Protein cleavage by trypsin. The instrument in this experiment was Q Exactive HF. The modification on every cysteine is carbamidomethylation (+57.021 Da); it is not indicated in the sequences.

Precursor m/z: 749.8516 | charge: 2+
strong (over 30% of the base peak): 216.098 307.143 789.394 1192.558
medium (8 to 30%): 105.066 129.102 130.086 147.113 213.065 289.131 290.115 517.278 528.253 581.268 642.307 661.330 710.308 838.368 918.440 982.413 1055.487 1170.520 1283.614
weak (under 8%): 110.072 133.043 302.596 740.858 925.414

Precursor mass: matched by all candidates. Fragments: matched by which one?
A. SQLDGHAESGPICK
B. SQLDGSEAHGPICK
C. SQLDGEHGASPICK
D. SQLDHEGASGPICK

Answer: D
b and y ions matched to peaks: 14 for A, 12 for B, 11 for C and 18 for D.

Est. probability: 0.99
Peaks accounted for: 110.072 (immonium H), 129.102 (y(1)-H2O), 130.086 (y(1)-NH3), 133.043 (immonium C(cam)), 147.113 (y(1)), 216.098 (b(2)), 289.131 (y(2)-H2O), 290.115 (y(2)-NH3), 307.143 (y(2)), 517.278 (y(4)), 528.253 (y(10) 2+), 581.268 (b(5)), 642.307 (y(12) 2+), 661.330 (y(6)), 710.308 (b(6)), 740.858 (prec-H2O 2+), 789.394 (y(8)), 838.368 (b(8)), 918.440 (y(9)), 925.414 (b(9)), 982.413 (b(10)), 1055.487 (y(10)), 1170.520 (y(11)), 1192.558 (b(12)), 1283.614 (y(12))